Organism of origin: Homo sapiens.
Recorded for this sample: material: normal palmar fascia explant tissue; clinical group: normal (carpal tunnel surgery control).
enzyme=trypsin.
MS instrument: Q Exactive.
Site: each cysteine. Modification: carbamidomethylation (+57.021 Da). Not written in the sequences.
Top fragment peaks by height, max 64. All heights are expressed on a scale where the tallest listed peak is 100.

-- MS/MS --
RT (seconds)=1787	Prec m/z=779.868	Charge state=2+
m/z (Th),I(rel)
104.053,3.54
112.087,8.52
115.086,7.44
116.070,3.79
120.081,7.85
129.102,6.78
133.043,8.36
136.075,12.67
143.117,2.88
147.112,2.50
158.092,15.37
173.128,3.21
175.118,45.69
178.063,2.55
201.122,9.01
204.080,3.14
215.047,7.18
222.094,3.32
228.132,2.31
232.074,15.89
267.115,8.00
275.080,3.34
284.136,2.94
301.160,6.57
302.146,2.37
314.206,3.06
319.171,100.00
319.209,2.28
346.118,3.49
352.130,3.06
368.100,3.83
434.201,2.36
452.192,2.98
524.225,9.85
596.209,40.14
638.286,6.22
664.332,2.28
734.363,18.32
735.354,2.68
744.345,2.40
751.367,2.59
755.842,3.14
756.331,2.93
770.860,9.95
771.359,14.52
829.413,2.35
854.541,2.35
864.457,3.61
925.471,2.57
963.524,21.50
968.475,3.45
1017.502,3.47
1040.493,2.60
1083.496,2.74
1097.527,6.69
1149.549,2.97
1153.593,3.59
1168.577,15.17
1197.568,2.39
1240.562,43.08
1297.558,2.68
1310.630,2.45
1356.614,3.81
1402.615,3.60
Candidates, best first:
1. ACNLDVILGFDGSR plus a sodium ion in place of a proton (+21.982 Da), site not determined (prob. 0.90)
Source protein: Collagen alpha-3(VI) chain (COL6A3, P12111)
Ions assigned:
112.09 imm. R-17
120.08 imm. F
133.04 imm. C(cam)
158.09 y1-17
175.12 y1
204.08 a2
228.13 int(NL)
232.07 b2
275.08 int(CN)
301.16 y3-18
302.15 y3-17
319.17 y3
346.12 b3
434.20 y4
596.21 b5
638.29 y6
664.33 y12^2
744.35 y13^2
751.37 y7
770.86 precursor-18^2
771.36 precursor-17^2
864.46 y8
963.52 y9
1083.50 y10-17
1240.56 b11
1310.63 y12-17